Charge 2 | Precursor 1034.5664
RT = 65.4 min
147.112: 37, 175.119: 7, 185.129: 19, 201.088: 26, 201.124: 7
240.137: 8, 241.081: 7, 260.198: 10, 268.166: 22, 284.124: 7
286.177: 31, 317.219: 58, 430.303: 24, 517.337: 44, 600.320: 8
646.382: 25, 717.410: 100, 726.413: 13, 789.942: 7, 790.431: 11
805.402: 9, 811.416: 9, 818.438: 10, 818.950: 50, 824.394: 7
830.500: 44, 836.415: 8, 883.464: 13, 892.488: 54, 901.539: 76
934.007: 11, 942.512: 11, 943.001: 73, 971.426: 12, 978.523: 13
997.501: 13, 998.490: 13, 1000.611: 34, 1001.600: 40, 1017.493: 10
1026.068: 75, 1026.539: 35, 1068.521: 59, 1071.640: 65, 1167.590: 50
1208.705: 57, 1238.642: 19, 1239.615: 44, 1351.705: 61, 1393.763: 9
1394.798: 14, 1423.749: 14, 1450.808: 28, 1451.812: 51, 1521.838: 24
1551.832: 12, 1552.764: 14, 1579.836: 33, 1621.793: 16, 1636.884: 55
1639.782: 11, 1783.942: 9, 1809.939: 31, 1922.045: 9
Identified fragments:
m/z 147.112: y1
m/z 185.129: b2
m/z 201.088: AE internal
m/z 201.124: SL internal
m/z 260.198: y2
m/z 268.166: b3-H2O
m/z 286.177: b3
m/z 317.219: y3
m/z 430.303: y4
m/z 517.337: y5
m/z 600.320: b7-H2O
m/z 646.382: y6
m/z 717.410: y7
m/z 789.942: y17++
m/z 811.416: b18-NH3++
m/z 818.438: y18++
m/z 830.500: y8
m/z 883.464: y19-NH3++
m/z 901.539: y9
m/z 934.007: y20-NH3++
m/z 942.512: y20++
m/z 997.501: b11
m/z 1000.611: y10
m/z 1026.068: prec-NH3++
m/z 1068.521: b12
m/z 1071.640: y11
m/z 1167.590: b13
m/z 1208.705: y12
m/z 1238.642: b14
m/z 1351.705: b15
m/z 1393.763: y14
m/z 1450.808: y15
m/z 1521.838: y16
m/z 1621.793: b18-NH3
m/z 1922.045: b21
ID: LATFGGAGGQHAVAIAESLGIK
Certainty: 99%
PTMs: none
Monoisotopic mass: 2067.1113 Da
Precursor error: +3.4 ppm
Matched intensity: 62%
Bonds covered: 19 of 21
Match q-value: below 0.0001
Source protein: 5-oxoprolinase (SMACR_03136, A0A8S8ZXX1)
Protein positions: 510-531
Protein's organism: Sordaria macrospora

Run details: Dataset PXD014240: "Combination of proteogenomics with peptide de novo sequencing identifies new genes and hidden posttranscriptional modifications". Organism of origin: Sordaria macrospora. Sample conditions: strain: R19027 (wild type); genotype: wild type; genome: PRJNA391581; material: mycelium; time: 7 days; medium: BMM liquid medium; method: trypsin digestion, pH 8. The digest was prepared with trypsin.